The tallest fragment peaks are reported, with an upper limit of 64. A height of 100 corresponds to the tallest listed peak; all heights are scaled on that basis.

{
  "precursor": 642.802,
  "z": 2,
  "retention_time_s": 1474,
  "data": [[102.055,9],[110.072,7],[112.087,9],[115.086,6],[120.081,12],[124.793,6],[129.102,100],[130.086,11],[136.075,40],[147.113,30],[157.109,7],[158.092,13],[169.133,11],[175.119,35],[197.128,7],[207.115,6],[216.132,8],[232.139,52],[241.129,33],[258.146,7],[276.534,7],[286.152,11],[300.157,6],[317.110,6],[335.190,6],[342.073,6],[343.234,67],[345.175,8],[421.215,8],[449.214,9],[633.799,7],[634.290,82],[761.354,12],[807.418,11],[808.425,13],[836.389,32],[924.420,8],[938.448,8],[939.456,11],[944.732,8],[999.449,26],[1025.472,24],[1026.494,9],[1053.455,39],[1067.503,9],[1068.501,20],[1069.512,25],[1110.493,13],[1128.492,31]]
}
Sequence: REYPNTYEGR 0.99
Mods: none | Theoretical neutral mass: 1283.5895 Da | Intensity explained: 50% | Bond coverage: 7 of 9 | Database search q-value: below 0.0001 | Neutral mass: 1283.589 Da | Residues whose order the peaks leave open: P4-T6
Peak identities: 102.055 (Imm-E), 112.087 (Imm-R-NH3), 136.075 (Imm-Y), 157.109 (y1-H2O), 158.092 (y1-NH3), 175.119 (y1), 232.139 (y2), 286.152 (b2), 421.215 (a3), 449.214 (b3), 633.799 (parent-H2O++), 634.290 (parent-NH3++), 761.354 (b6), 836.389 (y7), 924.420 (b7), 999.449 (y8), 1025.472 (a8), 1053.455 (b8), 1110.493 (b9), 1128.492 (y9)

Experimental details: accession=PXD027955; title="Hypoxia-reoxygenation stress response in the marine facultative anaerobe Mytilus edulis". Organism of origin: Mytilus edulis. Recorded for this sample: material: digestive gland mitochondria; extract: phosphoprotein enrichment; treatment: normoxic control. The digest was prepared with trypsin. Spectra from Q Exactive.